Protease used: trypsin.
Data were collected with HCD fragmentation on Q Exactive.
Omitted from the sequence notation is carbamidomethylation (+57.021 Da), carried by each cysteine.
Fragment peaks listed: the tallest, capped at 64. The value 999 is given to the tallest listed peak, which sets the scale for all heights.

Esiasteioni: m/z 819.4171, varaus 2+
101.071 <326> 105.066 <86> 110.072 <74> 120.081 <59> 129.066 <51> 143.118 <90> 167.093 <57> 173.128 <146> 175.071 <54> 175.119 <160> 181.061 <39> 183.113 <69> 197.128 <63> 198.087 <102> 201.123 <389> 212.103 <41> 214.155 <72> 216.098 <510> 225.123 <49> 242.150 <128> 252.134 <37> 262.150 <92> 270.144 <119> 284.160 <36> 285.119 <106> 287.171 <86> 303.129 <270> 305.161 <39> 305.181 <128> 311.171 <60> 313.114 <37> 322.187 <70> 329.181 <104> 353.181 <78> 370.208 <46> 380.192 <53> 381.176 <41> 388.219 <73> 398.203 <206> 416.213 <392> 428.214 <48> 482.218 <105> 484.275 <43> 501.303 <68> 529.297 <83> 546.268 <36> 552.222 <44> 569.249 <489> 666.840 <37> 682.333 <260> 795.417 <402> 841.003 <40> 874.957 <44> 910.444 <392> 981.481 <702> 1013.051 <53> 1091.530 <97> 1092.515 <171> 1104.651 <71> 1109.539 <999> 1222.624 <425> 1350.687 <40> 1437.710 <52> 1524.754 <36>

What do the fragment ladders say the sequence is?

The uncharged mass of the precursor at m/z 819.4171 (2+) is 1636.820 Da.

Reading the y ions from the C-terminus, with water plus a proton (19.018) as the start:
y1 175.119: +156.101 = R
y2 322.187: +147.068 = F
y3 482.218: +160.031 = C(+57.02)
y4 569.249: +87.031 = S
y5 682.333: +113.084 = L/I
y6 795.417: +113.084 = L/I
y7 910.444: +115.027 = D
y8 981.481: +71.037 = A
y9 1109.539: +128.058 = Q
y10 1222.624: +113.085 = L/I
y11 1350.687: +128.063 = Q
y12 1437.710: +87.023 = S
y13 1524.754: +87.044 = S
From the last y ion to the whole peptide (MH+): 113.07 = L/I

b ions in order from the N-terminus, measured from a proton (1.007):
b2 201.123: +200.116 = tentatively L/I + S, or T + V, order unknown
b4 416.213: +215.090 = tentatively N + T, or Q + S, order unknown
b5 529.297: +113.084 = L/I

With a calculated mass of 1636.824 Da, ISSQIQADLISCFR is the matched peptide. The steps do not tell L from I, so the letters chosen there are not shown by the ladders.

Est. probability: 0.99
Identified fragments: 1109.539 = y9 | 981.481 = y8 | 216.098 = internal SQ | 569.249 = y4 | 1222.624 = y10 | 795.417 = y6 | 910.444 = y7 | 416.213 = b4 | 201.123 = b2 | 101.071 = imm(Q) | 303.129 = internal SSQ | 682.333 = y5 | 398.203 = b4-H2O | 1092.515 = y9-NH3 | 175.119 = y1 | 173.128 = a2 | 242.150 = internal QI | 270.144 = b3-H2O | 285.119 = internal SSQ-H2O | 482.218 = y3 | 329.181 = internal SQI | 198.087 = internal SQ-H2O | 1091.530 = y9-H2O | 529.297 = b5 | 388.219 = a4 | 214.155 = internal QI-CO | 322.187 = y2 | 183.113 = b2-H2O | 501.303 = a5 | 311.171 = internal SQI-H2O | 120.081 = imm(F) | 175.071 = internal SS | 1437.710 = y12 | 428.214 = internal IQAD | 370.208 = internal QIQ | 552.222 = y4-NH3 | 1350.687 = y11 | 305.161 = y2-NH3 | 666.840 = y11-H2O(2+) | 1524.754 = y13 | 546.268 = y9-H2O(2+)